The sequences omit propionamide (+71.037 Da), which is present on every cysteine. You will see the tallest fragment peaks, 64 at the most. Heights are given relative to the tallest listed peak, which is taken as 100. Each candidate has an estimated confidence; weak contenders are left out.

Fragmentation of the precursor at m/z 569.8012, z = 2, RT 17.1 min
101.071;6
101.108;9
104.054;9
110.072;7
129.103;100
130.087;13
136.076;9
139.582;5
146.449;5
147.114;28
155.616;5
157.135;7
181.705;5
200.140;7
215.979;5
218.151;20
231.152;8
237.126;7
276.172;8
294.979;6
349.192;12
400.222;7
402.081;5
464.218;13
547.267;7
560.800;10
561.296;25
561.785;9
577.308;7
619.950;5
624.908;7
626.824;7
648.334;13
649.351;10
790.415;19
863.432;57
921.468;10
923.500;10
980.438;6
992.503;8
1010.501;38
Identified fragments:
- 147.114: y1 +K
- 218.151: y2 +A
- 863.432: y8
- 1010.501: y9 +F
- 276.172: b2 +KF
- 921.468: b8
- 992.503: b9 +A
- 129.103: y1-H2O
- 130.087: y1-NH3
- 200.140: y2-H2O
- 101.108: a1
- 560.800: prec-H2O 2+
- 561.296: prec-NH3 2+
- 101.071: Imm-Q
- 104.054: Imm-M
Candidate peptides:
1. KFAQAIDM(+15.99)AK (90%)
Calculated mass: 1137.5852 Da
Bonds covered: 4 of 9
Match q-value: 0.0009
Measured neutral mass: 1137.588 Da
Stretches of unproven order: A3-M8

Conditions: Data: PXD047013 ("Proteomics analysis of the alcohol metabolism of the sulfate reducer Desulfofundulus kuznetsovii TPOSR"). The sample was obtained from Desulfofundulus sp. TPOSR. Recorded for this sample: strain: TPOSR (DSM 110707); genome: GCF_011393055.1; material: cells; treatment: lactate (20 mM) as electron donor; time: mid-exponential phase. Proteolytic enzyme: trypsin. Instrument: Orbitrap Exploris 480 (fragmentation by HCD).